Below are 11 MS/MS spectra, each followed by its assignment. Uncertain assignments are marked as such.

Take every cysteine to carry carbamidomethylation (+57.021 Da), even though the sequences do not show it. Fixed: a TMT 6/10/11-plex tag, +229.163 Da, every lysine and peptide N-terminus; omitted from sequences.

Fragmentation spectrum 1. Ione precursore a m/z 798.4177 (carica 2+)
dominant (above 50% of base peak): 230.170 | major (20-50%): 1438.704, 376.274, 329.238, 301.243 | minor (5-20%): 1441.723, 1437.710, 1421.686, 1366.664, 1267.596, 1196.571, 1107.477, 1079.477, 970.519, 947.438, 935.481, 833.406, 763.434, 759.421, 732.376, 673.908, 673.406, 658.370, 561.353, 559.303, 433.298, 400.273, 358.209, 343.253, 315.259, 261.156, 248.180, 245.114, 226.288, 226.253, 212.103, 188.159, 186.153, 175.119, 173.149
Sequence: VATCGDNCIK
ID confidence: firm
Close rivals: none
Fragment annotation: 376.27 y1 +K; 763.43 y4 +NCI; 935.48 y6 +GD; 1196.57 y8 +TC; 1267.60 y9 +A; 329.24 b1 +V; 400.27 b2 +A; 833.41 b6; 947.44 b7 +N; 1107.48 b8 +C; 301.24 a1; 1079.48 a8; 230.17 tag ion

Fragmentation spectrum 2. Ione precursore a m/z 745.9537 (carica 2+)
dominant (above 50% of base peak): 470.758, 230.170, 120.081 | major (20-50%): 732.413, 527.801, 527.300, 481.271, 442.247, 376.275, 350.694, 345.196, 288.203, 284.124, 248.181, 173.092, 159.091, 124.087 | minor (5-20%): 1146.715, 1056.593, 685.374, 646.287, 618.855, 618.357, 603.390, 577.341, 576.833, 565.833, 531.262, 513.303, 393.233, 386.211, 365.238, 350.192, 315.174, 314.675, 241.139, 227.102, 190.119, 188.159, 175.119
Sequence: DPGSVIVAFK
ID confidence: good
Close rivals: none
Fragment annotation: 376.28 y1 +K; 1146.72 y9; 345.20 b1 +D; 442.25 b2 +P; 685.37 b5 +GSV; 120.08 F immonium; 230.17 tag ion

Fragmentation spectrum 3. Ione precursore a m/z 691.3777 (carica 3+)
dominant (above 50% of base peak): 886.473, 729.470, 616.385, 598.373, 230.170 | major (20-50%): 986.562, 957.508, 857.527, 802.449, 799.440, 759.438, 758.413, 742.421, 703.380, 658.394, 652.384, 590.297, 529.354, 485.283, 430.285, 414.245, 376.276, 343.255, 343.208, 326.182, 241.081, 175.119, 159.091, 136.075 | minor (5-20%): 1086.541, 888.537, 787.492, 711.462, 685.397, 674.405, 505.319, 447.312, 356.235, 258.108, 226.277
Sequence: ISVSLQEEASGGSLAAPAR
ID confidence: firm
Close rivals: none
Fragment annotation: 175.12 y1 +R; 343.21 y3 +PA; 414.25 y4 +A; 485.28 y5 +A; 685.40 y7 +SL; 742.42 y8 +G; 799.44 y9 +G; 886.47 y10 +S; 957.51 y11 +A; 1086.54 y12 +E; 343.26 b1 +I; 430.29 b2 +S; 529.35 b3 +V; 616.39 b4 +S; 729.47 b5 +L; 857.53 b6 +Q; 986.56 b7 +E; 326.18 y3-NH3; 711.46 b5-H2O; 258.11 int. QE; 230.17 tag ion

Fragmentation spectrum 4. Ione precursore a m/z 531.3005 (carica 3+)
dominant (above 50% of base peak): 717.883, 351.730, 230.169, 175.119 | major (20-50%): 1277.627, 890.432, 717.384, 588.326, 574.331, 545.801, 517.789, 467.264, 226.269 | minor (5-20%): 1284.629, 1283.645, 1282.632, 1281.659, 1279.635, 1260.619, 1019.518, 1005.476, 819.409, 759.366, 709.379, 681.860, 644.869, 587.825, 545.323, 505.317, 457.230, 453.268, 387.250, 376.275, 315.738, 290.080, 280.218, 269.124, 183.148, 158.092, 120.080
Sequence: KDACELIER
ID confidence: firm
Close rivals: none
Fragment annotation: 175.12 y1 +R; 819.41 y6; 890.43 y7 +A; 1005.48 y8 +D; 351.73 b2++ +KD; 387.25 b3++ +A; 467.26 b4++ +C; 588.33 b6++ +EL; 644.87 b7++ +I; 709.38 b8++ +E; 158.09 y1-NH3; 290.08 int. CE; 230.17 tag ion

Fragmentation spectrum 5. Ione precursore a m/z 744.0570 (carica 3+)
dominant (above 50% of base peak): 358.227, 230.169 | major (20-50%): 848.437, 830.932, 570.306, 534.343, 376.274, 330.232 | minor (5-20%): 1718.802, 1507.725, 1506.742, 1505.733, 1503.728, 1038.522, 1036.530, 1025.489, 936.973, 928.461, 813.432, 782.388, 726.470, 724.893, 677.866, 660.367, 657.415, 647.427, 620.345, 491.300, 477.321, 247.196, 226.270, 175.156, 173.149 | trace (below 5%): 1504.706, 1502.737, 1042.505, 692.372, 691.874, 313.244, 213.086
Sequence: QPDPDENKPMEDK
ID confidence: firm
Close rivals: none
Fragment annotation: 376.27 y1 +K; 491.30 y2 +D; 620.35 y3 +E; 848.44 y5 +PM; 660.37 y7++ +NK; 724.89 y8++ +E; 830.93 y10++ +PD; 936.97 y12++ +PD; 358.23 b1 +Q; 570.31 b3 +PD; 782.39 b5 +PD; 691.87 b8++ +ENK; 928.46 y12-NH3++; 330.23 a1; 213.09 int. PD; 813.43 int. PDENK; 230.17 tag ion; 692.37 b8++ isotope

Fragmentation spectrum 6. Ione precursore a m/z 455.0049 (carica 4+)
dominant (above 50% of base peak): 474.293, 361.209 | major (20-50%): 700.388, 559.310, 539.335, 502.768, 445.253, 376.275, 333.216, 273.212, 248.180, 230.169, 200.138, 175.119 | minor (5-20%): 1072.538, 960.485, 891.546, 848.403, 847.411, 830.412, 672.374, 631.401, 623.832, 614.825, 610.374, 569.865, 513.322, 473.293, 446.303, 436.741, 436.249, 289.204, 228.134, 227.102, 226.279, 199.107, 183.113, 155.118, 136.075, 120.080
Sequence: MLPEIDQNKDR
ID confidence: firm
Close rivals: none
Fragment annotation: 175.12 y1 +R; 445.25 y5++; 502.77 y6++ +D; 559.31 y7++ +I; 623.83 y8++ +E; 361.21 b1 +M; 474.29 b2 +L; 700.39 b4 +PE; 436.25 y5-H2O++; 436.74 y5-NH3++; 614.83 y8-H2O++; 333.22 a1; 446.30 a2; 199.11 int. PE-CO; 227.10 int. PE; 473.29 int. KD; 230.17 tag ion

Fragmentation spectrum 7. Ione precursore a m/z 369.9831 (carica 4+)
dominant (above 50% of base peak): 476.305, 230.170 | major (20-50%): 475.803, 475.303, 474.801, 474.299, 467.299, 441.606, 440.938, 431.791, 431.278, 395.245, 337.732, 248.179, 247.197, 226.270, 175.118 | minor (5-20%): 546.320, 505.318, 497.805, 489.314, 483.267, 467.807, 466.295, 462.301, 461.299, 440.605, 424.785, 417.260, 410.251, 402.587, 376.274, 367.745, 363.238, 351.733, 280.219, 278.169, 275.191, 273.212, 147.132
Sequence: RPPGKPNPR
ID confidence: fair
Close rivals: none
Fragment annotation: 175.12 y1 +R; 483.27 y4 +PNP; 497.81 y7++ +PGK; 402.59 b7+++; 466.30 b2-NH3; 489.31 b5-NH3++; 230.17 tag ion

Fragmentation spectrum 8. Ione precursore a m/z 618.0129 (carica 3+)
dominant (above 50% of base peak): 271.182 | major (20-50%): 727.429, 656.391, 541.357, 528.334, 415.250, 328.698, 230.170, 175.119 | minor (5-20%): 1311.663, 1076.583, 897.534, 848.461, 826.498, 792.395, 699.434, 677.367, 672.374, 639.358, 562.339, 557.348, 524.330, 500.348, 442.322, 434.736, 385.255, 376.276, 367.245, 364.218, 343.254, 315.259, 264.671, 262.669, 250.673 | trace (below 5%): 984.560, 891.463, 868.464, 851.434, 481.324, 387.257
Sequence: GQIQAVASPDDPIRR
ID confidence: firm
Close rivals: none
Fragment annotation: 175.12 y1 +R; 541.36 y4 +PIR; 271.18 y4++; 328.70 y5++ +D; 868.46 y7 +PD; 434.74 y7++; 415.25 b2 +GQ; 528.33 b3 +I; 656.39 b4 +Q; 727.43 b5 +A; 826.50 b6 +V; 897.53 b7 +A; 984.56 b8 +S; 1311.66 b11 +PDD; 524.33 y4-NH3; 262.67 y4-NH3++; 851.43 y7-NH3; 387.26 a2; 699.43 a5; 367.25 int. PIR; 230.17 tag ion

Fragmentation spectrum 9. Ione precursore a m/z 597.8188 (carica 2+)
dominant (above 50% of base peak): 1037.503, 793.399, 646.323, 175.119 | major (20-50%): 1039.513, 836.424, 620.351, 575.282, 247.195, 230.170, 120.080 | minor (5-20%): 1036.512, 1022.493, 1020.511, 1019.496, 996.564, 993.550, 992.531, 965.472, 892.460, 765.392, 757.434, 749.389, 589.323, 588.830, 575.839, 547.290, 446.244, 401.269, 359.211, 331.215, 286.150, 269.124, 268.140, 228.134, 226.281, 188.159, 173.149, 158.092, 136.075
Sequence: ESEAFVQR
ID confidence: firm
Close rivals: none
Fragment annotation: 175.12 y1 +R; 620.35 y5; 749.39 y6 +E; 836.42 y7 +S; 359.21 b1 +E; 446.24 b2 +S; 575.28 b3 +E; 646.32 b4 +A; 793.40 b5 +F; 892.46 b6 +V; 1020.51 b7 +Q; 158.09 y1-NH3; 286.15 y2-NH3; 331.22 a1; 547.29 a3; 765.39 a5; 228.13 int. VQ; 120.08 F immonium; 230.17 tag ion

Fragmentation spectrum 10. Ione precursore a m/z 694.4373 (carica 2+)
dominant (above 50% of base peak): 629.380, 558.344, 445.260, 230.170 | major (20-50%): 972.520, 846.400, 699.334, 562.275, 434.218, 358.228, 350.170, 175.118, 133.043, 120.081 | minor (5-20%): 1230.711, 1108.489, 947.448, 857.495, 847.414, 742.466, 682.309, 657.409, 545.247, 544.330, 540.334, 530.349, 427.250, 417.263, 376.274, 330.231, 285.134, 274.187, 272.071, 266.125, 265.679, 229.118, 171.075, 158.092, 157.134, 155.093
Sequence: SQVLLQNK
ID confidence: good
Close rivals: none
Fragment annotation: 376.27 y1 +K; 445.26 b2 +SQ; 544.33 b3 +V; 657.41 b4 +L; 427.25 b2-H2O; 417.26 a2; 230.17 tag ion

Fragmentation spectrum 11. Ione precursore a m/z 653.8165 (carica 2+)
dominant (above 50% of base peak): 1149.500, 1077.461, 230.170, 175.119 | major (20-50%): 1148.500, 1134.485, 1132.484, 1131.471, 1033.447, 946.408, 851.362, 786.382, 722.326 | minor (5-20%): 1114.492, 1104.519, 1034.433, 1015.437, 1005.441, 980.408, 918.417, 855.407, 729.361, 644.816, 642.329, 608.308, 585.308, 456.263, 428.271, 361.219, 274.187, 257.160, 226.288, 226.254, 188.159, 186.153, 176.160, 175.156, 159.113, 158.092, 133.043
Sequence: PEEGSGCSVR
ID confidence: firm
Close rivals: none
Fragment annotation: 175.12 y1 +R; 274.19 y2 +V; 361.22 y3 +S; 722.33 y7; 851.36 y8 +E; 980.41 y9 +E; 456.26 b2 +PE; 585.31 b3 +E; 642.33 b4 +G; 729.36 b5 +S; 786.38 b6 +G; 946.41 b7 +C; 1033.45 b8 +S; 158.09 y1-NH3; 257.16 y2-NH3; 1015.44 b8-H2O; 428.27 a2; 918.42 a7; 644.82 precursor-H2O++; 133.04 C(cam) immonium; 230.17 tag ion

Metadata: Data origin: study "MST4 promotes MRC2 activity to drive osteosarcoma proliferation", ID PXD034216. The origin of the sample is Homo sapiens. Recorded for this sample: strain: SaOS-2; material: osteosarcoma cells; tmt mix: MST4 overexpression and empty vector control, three replicates each. Proteins were cut into peptides with trypsin. The measurements used Orbitrap Fusion as the mass spectrometer and HCD for fragmentation.